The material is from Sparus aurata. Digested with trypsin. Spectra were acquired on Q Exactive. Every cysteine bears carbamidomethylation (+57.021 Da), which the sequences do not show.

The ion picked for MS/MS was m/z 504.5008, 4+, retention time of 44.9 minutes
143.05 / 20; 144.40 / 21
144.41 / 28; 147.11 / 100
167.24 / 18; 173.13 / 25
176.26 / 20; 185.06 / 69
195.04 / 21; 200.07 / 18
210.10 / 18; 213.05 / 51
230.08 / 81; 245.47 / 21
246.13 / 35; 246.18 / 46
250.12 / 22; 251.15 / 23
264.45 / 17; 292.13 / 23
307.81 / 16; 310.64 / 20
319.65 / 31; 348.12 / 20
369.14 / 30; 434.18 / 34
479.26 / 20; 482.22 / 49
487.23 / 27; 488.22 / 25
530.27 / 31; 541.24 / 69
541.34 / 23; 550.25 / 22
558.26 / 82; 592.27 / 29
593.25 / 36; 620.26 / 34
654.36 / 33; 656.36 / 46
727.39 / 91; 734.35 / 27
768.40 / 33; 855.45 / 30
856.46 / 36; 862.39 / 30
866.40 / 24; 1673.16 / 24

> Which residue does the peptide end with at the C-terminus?
That is lysine (K).

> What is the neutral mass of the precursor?
In daltons, 2013.974, from (m/z − 1.00728) × 4.

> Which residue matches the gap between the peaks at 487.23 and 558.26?
The interval measures 71.03 and matches alanine (A), residue mass 71.04.

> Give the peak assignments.
y1 (147.11), y2 (246.18), y5 (656.36), y6 (727.39), y7 (855.45), b2 (230.08), b4 (487.23), b5 (558.26), b7 (768.40), b2-NH3 (213.05), b5-NH3 (541.24), b6-NH3++ (319.65), b8-NH3 (866.40), a5 (530.27), internal HL (251.15), internal YQ (292.13), internal ACH (369.14), internal ACHL (482.22)

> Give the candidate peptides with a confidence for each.
1) DNTRAPIDNYQACHLVK | secure